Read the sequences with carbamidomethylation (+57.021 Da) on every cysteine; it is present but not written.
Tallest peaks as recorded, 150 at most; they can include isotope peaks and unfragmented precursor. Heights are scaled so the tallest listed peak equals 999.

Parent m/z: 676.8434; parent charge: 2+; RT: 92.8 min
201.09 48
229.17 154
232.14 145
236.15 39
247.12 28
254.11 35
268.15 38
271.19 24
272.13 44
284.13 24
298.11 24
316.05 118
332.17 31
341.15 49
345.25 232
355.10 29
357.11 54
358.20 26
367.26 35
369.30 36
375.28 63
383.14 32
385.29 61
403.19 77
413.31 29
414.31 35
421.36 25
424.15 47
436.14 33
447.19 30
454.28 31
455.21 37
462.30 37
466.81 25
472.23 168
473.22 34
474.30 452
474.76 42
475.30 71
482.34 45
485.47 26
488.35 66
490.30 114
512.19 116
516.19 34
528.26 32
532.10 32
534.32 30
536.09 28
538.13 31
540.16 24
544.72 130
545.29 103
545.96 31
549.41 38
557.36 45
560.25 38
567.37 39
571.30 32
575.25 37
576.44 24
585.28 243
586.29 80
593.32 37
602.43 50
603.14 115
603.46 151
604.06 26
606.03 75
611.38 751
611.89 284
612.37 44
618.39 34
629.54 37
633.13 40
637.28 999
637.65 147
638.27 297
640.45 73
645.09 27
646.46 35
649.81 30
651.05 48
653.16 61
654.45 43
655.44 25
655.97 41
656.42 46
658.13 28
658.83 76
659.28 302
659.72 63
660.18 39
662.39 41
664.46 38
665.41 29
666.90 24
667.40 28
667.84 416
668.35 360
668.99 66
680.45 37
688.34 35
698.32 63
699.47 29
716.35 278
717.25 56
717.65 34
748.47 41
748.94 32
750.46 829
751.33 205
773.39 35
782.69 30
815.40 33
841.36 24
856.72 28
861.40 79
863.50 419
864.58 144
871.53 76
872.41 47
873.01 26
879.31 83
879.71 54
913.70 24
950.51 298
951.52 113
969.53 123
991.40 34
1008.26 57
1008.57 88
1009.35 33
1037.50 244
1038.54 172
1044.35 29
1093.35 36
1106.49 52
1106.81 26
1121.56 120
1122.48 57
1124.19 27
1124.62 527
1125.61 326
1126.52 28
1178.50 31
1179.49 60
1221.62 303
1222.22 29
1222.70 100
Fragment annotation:
232.14	y2
345.25	y3
474.30	y4
637.28	y5
750.46	y6
863.50	y7
950.51	y8
1037.50	y9
1124.62	y10
1221.62	y11
611.38	y11 2+
229.17	b2
316.05	b3
403.19	b4
490.30	b5
716.35	b7
879.31	b8
1008.57	b9
1121.56	b10
1178.50	b11
298.11	b3-H2O
472.23	b5-H2O
585.28	b6-H2O
698.32	b7-H2O
861.40	b8-H2O
201.09	a2
667.84	parent-H2O 2+
473.22	b5-H2O 13C
586.29	b6-H2O 13C
699.47	b7-H2O 13C
717.25	b7 13C
751.33	y6 13C
864.58	y7 13C
951.52	y8 13C
1038.54	y9 13C
1122.48	b10 13C
1125.61	y10 13C
Best hit: MPSSSLLYELGR, probability 99%
Source protein: ENTH domain-containing protein (AB1Y20_016550, A0AB34ID40) | Species: Prymnesium parvum | Stretches of unproven order: none

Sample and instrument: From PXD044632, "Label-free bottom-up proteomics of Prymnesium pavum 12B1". The biological source of the sample is Prymnesium parvum. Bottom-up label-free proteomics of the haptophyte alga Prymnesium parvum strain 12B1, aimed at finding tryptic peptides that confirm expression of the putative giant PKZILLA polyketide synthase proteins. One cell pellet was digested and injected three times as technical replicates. Recorded for this sample: strain: 12B1; material: lyophilized cell pellet; extract: tryptic peptides (urea/SDS lysate). Protein cleavage by trypsin. For these measurements the instrument was Orbitrap Fusion and fragmentation was done by CID. Fragments were measured at unit resolution, so match them within 0.5 m/z.